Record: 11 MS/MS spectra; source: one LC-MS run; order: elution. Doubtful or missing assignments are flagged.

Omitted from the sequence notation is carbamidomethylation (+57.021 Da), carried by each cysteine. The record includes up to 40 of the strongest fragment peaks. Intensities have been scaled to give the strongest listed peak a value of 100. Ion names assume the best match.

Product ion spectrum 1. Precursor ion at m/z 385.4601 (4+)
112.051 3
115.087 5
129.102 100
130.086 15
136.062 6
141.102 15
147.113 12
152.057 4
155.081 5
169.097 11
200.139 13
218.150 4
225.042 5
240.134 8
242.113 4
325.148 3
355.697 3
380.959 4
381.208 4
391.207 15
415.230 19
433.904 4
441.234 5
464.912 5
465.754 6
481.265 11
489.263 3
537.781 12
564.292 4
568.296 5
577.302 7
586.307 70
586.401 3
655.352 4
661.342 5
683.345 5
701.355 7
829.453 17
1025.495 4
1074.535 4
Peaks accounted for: y_1 (147.113); y_2 (218.150); y_5 (489.263); y_8 (829.453); y_8++ (415.230); y_9++ (465.754); y_11++ (537.781); y_12++ (586.307); y_12+++ (391.207); y_13+++ (433.904); y_15+++ (481.265); b_2 (169.097); b_3 (240.134); b_8++ (355.697); b_14++ (661.342); b_14+++ (441.234); b_15+++ (464.912); y_1-H2O (129.102); y_1-NH3 (130.086); y_2-H2O (200.139); y_12-H2O++ (577.302); a_2 (141.102); prec-H2O++++ (380.959); prec-NH3++++ (381.208); PG internal (155.081); PGS internal (242.113)
Best match: PAAKPGSTPSRPSSAK (99%)
Modified residues: none; Chemical formula: C65H111N21O22; Explained intensity: 86%; Backbone bonds with an ion: 10 of 15

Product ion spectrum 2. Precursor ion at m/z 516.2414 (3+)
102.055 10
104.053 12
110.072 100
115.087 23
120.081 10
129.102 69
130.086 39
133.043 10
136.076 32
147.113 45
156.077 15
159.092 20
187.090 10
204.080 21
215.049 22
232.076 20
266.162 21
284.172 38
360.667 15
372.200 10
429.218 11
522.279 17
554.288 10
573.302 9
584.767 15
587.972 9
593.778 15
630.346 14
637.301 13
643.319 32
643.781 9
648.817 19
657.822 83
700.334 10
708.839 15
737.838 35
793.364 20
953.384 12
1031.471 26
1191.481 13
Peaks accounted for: y_1 (147.113); y_2 (284.172); y_4 (522.279); y_5 (637.301); y_11++ (657.822); y_12++ (737.838); b_2 (232.076); y_1-H2O (129.102); y_1-NH3 (130.086); y_2-H2O (266.162); y_11-H2O++ (648.817); a_2 (204.080); immonium M (104.053); immonium H (110.072); immonium C(cam) (133.043); immonium Y (136.076)
Best match: ACGYRGMLDTHHK with an M+1 precursor (99%)
Modified residues: only the fixed ones; Chemical formula: C64H100N22O19S2; Explained intensity: 62%; Backbone bonds with an ion: 6 of 12

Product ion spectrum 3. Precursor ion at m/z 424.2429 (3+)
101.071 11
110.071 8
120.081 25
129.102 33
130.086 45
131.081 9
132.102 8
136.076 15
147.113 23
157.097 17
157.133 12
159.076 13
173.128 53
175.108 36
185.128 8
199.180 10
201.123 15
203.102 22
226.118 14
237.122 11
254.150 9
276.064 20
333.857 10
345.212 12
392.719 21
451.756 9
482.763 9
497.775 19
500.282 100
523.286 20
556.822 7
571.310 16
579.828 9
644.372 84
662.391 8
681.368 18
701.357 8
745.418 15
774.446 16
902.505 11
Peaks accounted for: y_1 (147.113); y_7 (774.446); y_8 (902.505); y_8++ (451.756); y_9++ (500.282); y_9+++ (333.857); y_10++ (556.822); b_2 (159.076); y_1-H2O (129.102); y_1-NH3 (130.086); b_3-H2O (254.150); a_2 (131.081); immonium Q (101.071)
Best match: ASLPQVERGVSK (90%)
Modified residues: none; Chemical formula: C54H95N17O18; Explained intensity: 37%; Backbone bonds with an ion: 5 of 11

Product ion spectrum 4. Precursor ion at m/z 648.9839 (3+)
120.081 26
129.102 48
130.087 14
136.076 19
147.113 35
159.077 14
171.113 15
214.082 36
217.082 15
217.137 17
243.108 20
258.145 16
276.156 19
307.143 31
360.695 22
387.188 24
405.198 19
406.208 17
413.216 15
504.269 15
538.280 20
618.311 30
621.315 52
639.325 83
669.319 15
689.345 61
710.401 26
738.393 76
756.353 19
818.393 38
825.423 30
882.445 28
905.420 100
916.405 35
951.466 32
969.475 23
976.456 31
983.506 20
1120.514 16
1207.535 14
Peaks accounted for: y_1 (147.113); y_2 (276.156); y_3 (405.198); y_4 (504.269); y_5 (618.311); y_6 (689.345); y_7 (818.393); y_8 (905.420); y_9 (976.456); y_11 (1120.514); y_12 (1207.535); b_4 (538.280); b_5 (639.325); b_6 (738.393); b_7 (825.423); b_7++ (413.216); b_8 (882.445); b_9 (969.475); y_1-H2O (129.102); y_1-NH3 (130.087); y_2-H2O (258.145); y_3-H2O (387.188); b_5-H2O (621.315); b_6-H2O++ (360.695); b_9-H2O (951.466); a_6 (710.401); SA internal (159.077); SE internal (217.082); immonium F (120.081); immonium Y (136.076)
Best match: RYFATVSGSASEANVEEK (99%)
Modified residues: none; Chemical formula: C83H129N23O31; Explained intensity: 81%; Backbone bonds with an ion: 14 of 17

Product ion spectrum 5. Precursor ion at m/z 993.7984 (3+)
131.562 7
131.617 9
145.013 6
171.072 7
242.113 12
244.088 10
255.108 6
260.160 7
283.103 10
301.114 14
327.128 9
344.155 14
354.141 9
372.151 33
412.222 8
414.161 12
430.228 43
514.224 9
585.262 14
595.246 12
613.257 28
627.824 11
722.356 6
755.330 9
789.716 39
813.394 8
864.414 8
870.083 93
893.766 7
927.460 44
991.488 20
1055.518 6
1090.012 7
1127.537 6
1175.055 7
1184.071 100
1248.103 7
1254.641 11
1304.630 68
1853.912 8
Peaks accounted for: y_2 (260.160); y_4 (430.228); y_13 (1254.641); y_13++ (627.824); y_19 (1853.912); y_19++ (927.460); y_21++ (991.488); y_22++ (1055.518); y_24++ (1127.537); y_25++ (1184.071); y_27++ (1248.103); y_28++ (1304.630); b_4 (301.114); b_5 (372.151); b_8 (613.257); y_25-H2O++ (1175.055); b_4-H2O (283.103); b_5-H2O (354.141); b_8-H2O (595.246); a_5 (344.155); a_8 (585.262); GAP[Oxidation] internal (242.113); P[Oxidation]GSQGA internal (514.224)
Best match: GDAGAP[Oxidation]GAP[Oxidation]GSQGAP[Oxidation]GLQGMP[Oxidation]GERGAAGLP[Oxidation]GP[Oxidation]K (30%) or GDAGAP[Oxidation]GAP[Oxidation]GSQGAPGLQGM[Oxidation]P[Oxidation]GERGAAGLP[Oxidation]GP[Oxidation]K (10%)
Localization is not certain.

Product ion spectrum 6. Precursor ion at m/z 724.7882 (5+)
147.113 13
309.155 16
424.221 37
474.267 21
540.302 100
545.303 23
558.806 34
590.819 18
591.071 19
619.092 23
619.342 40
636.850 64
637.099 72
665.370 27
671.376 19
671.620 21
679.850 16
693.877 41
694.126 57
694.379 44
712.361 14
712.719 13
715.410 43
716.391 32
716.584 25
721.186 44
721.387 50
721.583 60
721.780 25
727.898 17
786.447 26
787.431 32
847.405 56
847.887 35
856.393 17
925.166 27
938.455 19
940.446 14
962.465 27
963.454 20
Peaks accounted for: y_1 (147.113); y_8++ (424.221); y_9 (962.465); b_6 (712.361); b_8 (938.455); b_18+++ (712.719); b_20+++ (787.431); prec-NH3^5 (721.186); prec-NH3^5 M+1 (721.387); prec-NH3^5 M+2 (721.583); prec-NH3^5 M+3 (721.780)
Best match: SLPREEPELRPRPPRPLDSHLAIN[Deamidated]GSANRQSK with an M+1 precursor (55%)

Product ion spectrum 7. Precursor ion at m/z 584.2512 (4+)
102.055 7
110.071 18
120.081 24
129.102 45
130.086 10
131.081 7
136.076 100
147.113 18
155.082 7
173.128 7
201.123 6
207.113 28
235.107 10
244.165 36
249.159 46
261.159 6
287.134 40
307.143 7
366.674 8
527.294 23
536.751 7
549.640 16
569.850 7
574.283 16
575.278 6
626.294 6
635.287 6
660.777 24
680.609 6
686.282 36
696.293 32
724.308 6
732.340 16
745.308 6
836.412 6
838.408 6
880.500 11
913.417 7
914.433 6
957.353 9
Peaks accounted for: y_1 (147.113); y_2 (307.143); y_7 (957.353); y_15+++ (686.282); y_1-H2O (129.102); y_1-NH3 (130.086); a_2 (249.159); immonium E (102.055); immonium H (110.071); immonium F (120.081); immonium Y (136.076)
Best match: YISFEERQWHNDCFNCK with an M+1 precursor (85%)
Modified residues: only the fixed ones; Chemical formula: C102H141N29O31S2; Explained intensity: 46%; Backbone bonds with an ion: 4 of 16

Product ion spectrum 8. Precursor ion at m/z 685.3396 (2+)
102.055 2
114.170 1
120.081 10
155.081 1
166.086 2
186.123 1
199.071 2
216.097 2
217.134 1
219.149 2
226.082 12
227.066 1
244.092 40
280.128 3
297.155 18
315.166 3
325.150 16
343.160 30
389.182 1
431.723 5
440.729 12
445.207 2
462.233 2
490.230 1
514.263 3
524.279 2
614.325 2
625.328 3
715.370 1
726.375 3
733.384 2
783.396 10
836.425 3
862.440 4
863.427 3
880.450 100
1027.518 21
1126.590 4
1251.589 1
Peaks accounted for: y_1 (166.086); y_4 (524.279); y_5 (625.328); y_6 (726.375); y_7 (783.396); y_8 (880.450); y_8++ (440.729); y_9 (1027.518); y_9++ (514.263); y_10 (1126.590); b_2 (244.092); b_3 (343.160); b_4 (490.230); y_8-H2O (862.440); y_8-NH3 (863.427); y_8-H2O++ (431.723); b_2-H2O (226.082); b_2-NH3 (227.066); b_3-H2O (325.150); a_1 (102.055); a_2 (216.097); a_3 (315.166); a_4 (462.233); PG internal (155.081); PGTTTR internal (614.325); immonium F (120.081)
Best match: ENVFPGTTTRTF (99%)
Modified residues: none; Chemical formula: C61H92N16O20; Explained intensity: 89%; Backbone bonds with an ion: 8 of 11

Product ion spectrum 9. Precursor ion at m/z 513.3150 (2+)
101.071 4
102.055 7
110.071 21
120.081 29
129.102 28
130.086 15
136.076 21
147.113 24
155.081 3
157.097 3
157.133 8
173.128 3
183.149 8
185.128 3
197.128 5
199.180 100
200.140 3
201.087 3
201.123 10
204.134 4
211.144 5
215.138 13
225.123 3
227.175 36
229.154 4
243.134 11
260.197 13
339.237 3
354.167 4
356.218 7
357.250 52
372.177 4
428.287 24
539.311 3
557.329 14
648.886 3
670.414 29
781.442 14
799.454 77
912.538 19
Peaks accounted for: y_1 (147.113); y_2 (260.197); y_3 (357.250); y_4 (428.287); y_5 (557.329); y_6 (670.414); y_7 (799.454); y_8 (912.538); b_2 (227.175); b_3 (356.218); y_1-H2O (129.102); y_1-NH3 (130.086); y_3-H2O (339.237); y_7-H2O (781.442); a_2 (199.180); PL-CO internal (183.149); EA internal (201.087); PL internal (211.144); LE-CO internal (215.138); LE-H2O internal (225.123); LE internal (243.134); ELE-H2O internal (354.167); ELE internal (372.177); immonium E (102.055)
Best match: LLELEAPLK (99%)
Modified residues: none; Chemical formula: C48H84N10O14; Explained intensity: 80%; Backbone bonds with an ion: 8 of 8

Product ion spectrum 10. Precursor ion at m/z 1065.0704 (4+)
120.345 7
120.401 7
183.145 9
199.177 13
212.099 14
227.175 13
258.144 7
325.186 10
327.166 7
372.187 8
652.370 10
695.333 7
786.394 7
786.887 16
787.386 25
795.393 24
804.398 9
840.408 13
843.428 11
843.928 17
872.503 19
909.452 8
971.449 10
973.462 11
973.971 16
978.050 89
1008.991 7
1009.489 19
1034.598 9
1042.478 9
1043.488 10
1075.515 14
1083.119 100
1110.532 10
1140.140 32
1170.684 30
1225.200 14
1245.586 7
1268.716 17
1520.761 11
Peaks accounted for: y_11 (1170.684); y_16++ (872.503); y_18++ (978.050); y_18+++ (652.370); y_19++ (1034.598); y_20++ (1083.119); y_21++ (1140.140); y_23++ (1225.200); y_24++ (1268.716); b_2 (227.175); b_14 (1520.761); b_15++ (804.398); b_13-H2O++ (695.333); b_15-H2O++ (795.393); SGL internal (258.144); LNP internal (325.186); SGLN internal (372.187)
Best match: LLEGEETRFSTSGLSISGLNPLPNPSYLLPPRILSATTSK with an M+1 precursor (85%)
Modified residues: none; Chemical formula: C190H311N49O61; Explained intensity: 60%; Backbone bonds with an ion: 11 of 39

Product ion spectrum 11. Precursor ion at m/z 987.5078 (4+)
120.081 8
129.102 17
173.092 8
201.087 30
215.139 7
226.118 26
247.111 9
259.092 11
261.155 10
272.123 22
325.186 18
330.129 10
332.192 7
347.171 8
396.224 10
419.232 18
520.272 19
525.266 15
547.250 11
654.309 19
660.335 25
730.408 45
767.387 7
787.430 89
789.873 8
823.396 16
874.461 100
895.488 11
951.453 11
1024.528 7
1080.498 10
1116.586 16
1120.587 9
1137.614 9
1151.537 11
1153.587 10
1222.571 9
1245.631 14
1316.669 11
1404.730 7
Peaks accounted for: y_2 (261.155); y_3 (332.192); y_5 (520.272); y_7 (730.408); y_8 (787.430); y_9 (874.461); y_11 (1116.586); y_12 (1245.631); y_13 (1316.669); b_2 (201.087); b_3 (272.123); b_5 (547.250); b_6 (660.335); b_7 (823.396); b_8 (951.453); b_9 (1080.498); b_10 (1151.537); b_11 (1222.571); b_20++ (1153.587); y_1-H2O (129.102); a_2 (173.092); LT internal (215.139); PQ internal (226.118); EE internal (259.092); PQV internal (325.186); AEE internal (330.129); AFQ internal (347.171); PQVA internal (396.224); PQVAE internal (525.266); PQVAEE internal (654.309); immonium F (120.081)
Best match: AEAFQLYQEAAQLDMLLEKLPQVAEEISGPLTSANK with an M+1 precursor (98%)
Modified residues: none; Chemical formula: C175H281N43O58S; Explained intensity: 88%; Backbone bonds with an ion: 19 of 35

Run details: Sample origin: Homo sapiens. Sample conditions: material: brain; extract: sarkosyl-insoluble fraction; method: label-free LC-MS/MS, Q Exactive Plus. The proteins were cleaved with trypsin. The fragmentation method was HCD.